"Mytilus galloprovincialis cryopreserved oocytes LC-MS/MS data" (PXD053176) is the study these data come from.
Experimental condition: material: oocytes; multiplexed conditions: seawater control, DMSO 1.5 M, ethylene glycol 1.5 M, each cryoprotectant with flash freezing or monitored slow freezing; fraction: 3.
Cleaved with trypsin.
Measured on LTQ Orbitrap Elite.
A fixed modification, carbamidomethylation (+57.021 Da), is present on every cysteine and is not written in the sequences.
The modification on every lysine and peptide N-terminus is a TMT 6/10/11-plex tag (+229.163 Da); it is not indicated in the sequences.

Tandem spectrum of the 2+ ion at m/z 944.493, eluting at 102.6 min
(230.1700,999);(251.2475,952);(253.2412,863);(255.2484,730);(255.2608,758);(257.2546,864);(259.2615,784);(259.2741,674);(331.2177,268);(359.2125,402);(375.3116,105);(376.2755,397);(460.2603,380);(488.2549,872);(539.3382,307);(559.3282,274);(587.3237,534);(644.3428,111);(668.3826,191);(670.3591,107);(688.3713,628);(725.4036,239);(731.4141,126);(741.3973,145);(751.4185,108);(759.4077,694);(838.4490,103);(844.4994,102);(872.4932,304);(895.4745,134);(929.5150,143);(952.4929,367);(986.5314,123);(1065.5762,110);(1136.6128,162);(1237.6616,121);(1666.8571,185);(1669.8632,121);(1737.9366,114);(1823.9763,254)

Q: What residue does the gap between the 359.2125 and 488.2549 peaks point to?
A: A difference of 129.0424 is observed; it matches glutamate (E), residue mass 129.0426.

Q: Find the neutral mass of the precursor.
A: Multiplying (m/z − 1.00728) by 2 gives a neutral mass of 1886.971 Da.

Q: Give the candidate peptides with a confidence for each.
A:
#1 EEVTALGGSM[Oxidation]EYK (99%)

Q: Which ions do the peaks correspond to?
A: 230.17 = whole tag, 331.22 = a1, 359.21 = b1, 376.28 = y1, 460.26 = a2, 488.25 = b2, 539.34 = y2, 559.33 = a3, 587.32 = b3, 668.38 = y3, 670.36 = b4-H2O, 688.37 = b4, 731.41 = a5, 741.40 = b5-H2O, 751.42 = y4-CH4SO, 759.41 = b5, 838.45 = y5-CH4SO, 844.50 = a6, 872.49 = b6, 895.47 = y6-CH4SO, 929.52 = b7, 952.49 = y7-CH4SO, 986.53 = b8, 1065.58 = y8-CH4SO, 1136.61 = y9-CH4SO, 1237.66 = y10-CH4SO

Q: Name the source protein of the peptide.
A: Vitellinogen open beta-sheet domain-containing protein (MGAL_10B011716, A0A8B6HL13), residues 456 to 468 (shared; other genes: 2).

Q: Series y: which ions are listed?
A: y1, y2 and y3.